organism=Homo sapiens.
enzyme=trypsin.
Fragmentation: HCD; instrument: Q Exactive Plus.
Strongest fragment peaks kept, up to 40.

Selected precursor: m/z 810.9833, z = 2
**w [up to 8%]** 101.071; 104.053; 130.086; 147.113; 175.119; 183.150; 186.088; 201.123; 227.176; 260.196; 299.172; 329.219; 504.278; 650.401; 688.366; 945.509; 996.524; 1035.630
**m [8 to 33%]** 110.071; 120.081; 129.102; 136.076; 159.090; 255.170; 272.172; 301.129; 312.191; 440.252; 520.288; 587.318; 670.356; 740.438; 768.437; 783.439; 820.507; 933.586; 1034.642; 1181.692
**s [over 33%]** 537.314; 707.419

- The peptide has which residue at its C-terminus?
  R, arginine.

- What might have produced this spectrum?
  (fo)-LLGQFTLIGIPPAPR
Chance of being right: 90%
Close rivals: nothing close

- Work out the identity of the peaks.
  - y1, 175.12
- y2, 272.17
- y5, 537.31
- y6, 650.40
- y7, 707.42
- y8, 820.51
- y9, 933.59
- y10, 1034.64
- y14(2+), 740.44
- b2, 255.17
- b3, 312.19
- b4, 440.25
- b5, 587.32
- b6, 688.37
- b11, 1181.69
- y5-NH3, 520.29
- b6-H2O, 670.36
- b7-H2O, 783.44
- a2, 227.18
- internal-GQ, 186.09
- internal-LGQ, 299.17
- imm(Q), 101.07
- imm(F), 120.08

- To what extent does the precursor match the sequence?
  Calculation gives m/z 810.9772, hence an error of +7.5 ppm.

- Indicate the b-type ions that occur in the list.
  b2, b3, b4, b5, b6 and b11.